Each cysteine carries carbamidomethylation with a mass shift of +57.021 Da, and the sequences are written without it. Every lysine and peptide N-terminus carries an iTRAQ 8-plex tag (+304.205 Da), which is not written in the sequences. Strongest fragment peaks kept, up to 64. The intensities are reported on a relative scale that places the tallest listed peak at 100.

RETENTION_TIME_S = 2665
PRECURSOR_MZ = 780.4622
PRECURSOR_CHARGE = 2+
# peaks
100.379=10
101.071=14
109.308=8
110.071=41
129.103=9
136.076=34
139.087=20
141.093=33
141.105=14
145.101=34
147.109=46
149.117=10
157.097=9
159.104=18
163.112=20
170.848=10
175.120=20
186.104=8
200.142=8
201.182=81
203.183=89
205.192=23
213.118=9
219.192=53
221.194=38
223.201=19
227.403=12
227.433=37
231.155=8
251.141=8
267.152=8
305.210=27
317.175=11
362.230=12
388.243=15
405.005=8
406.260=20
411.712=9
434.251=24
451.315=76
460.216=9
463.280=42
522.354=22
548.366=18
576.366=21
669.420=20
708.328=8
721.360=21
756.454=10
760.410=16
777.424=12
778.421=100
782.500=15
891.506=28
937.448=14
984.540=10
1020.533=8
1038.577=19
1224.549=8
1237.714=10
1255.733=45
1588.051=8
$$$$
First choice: TGISDIFAK
Confidence in the match: secure, 99%
Elemental formula: C57[13C]14H118N16[15N]2O20 | Matched intensity: 30% | Backbone bonds with an ion: 7 of 8 | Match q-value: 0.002 | Neutral mass: 1558.910 Da | Residues the ladder does not order: S4-D5
Labelled peaks:
305.21  intact tag
406.26  b1
451.32  y1
463.28  b2
522.35  y2
548.37  a3
576.37  b3
669.42  y3
760.41  b5-H2O
778.42  b5
782.50  y4
891.51  b6
1038.58  b7

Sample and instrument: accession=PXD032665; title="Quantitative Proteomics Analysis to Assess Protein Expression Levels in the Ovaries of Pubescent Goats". Sample: Capra hircus. Recorded for this sample: strain: Anhui white goat; material: ovary; itraq mix: prepubertal and pubertal ovaries. Digestion enzyme: trypsin. Instrument = Q Exactive HF.